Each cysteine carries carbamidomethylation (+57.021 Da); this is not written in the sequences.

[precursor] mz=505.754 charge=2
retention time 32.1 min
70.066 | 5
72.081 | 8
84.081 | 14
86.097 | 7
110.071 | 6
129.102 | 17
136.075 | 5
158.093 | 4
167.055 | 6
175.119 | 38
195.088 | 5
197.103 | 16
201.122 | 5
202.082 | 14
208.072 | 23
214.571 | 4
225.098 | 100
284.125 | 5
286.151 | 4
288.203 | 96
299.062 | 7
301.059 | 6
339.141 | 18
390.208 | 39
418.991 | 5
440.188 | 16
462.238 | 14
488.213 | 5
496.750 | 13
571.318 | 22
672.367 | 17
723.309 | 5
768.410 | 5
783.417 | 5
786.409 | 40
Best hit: SHNTPADLR [secure, 99%]
PTMs: none | Formula: C41H67N15O15 | Calculated mass: 1009.4941 Da | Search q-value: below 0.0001 | Protein: Fructose-1,6-bisphosphatase class 1 (fbp, Q9HU73) | Neutral mass: 1009.493 Da | Residues whose order the peaks leave open: P5-D7
Fragment matches: {"175.119": "y1+", "288.203": "y2+", "571.318": "y5+", "672.367": "y6+", "786.409": "y7+", "462.238": "y8++", "225.098": "b2+", "339.141": "b3+", "440.188": "b4+", "723.309": "b7+", "158.093": "y1-NH3+", "197.103": "a2+", "496.750": "prec-H2O++", "284.125": "int. PAD", "70.066": "imm P", "86.097": "imm L/I", "110.071": "imm H"}

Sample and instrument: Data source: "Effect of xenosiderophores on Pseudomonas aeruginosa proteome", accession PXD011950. The specimen is from Pseudomonas aeruginosa PAO1. The study asks how Pseudomonas aeruginosa changes its proteome when it senses siderophores made by other microbes (xenosiderophores). PAO1 was grown under iron starvation with or without different xenosiderophores, and cell lysates were analysed by shotgun proteomics in biological triplicates. Experimental condition: strain: PAO1; material: cell lysate; medium: iron-starvation medium. The enzyme used for digestion was trypsin. Instrument of acquisition: Q Exactive.